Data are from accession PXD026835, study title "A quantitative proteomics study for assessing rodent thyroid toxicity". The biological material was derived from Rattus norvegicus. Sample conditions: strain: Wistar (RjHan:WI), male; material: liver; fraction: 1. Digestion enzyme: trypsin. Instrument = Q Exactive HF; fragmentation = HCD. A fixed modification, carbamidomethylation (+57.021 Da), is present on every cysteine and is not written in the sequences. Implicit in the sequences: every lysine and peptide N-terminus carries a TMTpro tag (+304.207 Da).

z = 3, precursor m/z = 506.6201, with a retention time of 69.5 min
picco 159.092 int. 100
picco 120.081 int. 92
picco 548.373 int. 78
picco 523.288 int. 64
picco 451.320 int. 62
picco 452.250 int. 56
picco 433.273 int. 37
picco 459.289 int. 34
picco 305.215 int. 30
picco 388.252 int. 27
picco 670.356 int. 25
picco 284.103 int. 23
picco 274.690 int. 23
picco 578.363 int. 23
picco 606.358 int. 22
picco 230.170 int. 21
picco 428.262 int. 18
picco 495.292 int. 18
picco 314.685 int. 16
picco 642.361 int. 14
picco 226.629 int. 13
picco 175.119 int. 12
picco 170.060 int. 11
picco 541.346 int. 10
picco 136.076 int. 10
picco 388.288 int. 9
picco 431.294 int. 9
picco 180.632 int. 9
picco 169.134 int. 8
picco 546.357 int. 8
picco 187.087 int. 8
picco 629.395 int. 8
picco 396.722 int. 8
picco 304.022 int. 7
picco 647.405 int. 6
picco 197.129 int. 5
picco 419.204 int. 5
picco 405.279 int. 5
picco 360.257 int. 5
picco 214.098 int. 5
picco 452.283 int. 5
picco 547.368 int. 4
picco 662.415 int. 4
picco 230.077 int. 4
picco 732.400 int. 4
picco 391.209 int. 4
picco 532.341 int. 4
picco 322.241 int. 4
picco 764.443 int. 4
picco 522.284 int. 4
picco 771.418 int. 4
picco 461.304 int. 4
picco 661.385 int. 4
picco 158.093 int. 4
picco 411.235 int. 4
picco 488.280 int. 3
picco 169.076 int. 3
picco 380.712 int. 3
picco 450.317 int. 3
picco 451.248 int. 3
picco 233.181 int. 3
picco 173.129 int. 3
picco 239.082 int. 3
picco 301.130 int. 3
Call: M[Oxidation]AFWNPK (very strong, 99%)
Mods: oxidation on M1; Chemical formula: C59[13C]14H110N12[15N]4O16S; Bonds covered: 6 of 6; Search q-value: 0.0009; Neutral mass: 1516.838 Da; Residues whose order the peaks leave open: none
Peak identities: y1 = 451.320; y2 = 548.373; y2++ = 274.690; y3 = 662.415; b1 = 452.250; b2 = 523.288; b3 = 670.356; b2-CH4SO = 459.289; b3-CH4SO = 606.358; a2 = 495.292; a3 = 642.361; internal-WN = 301.130; imm F = 120.081; imm W = 159.092; cleaved tag = 305.215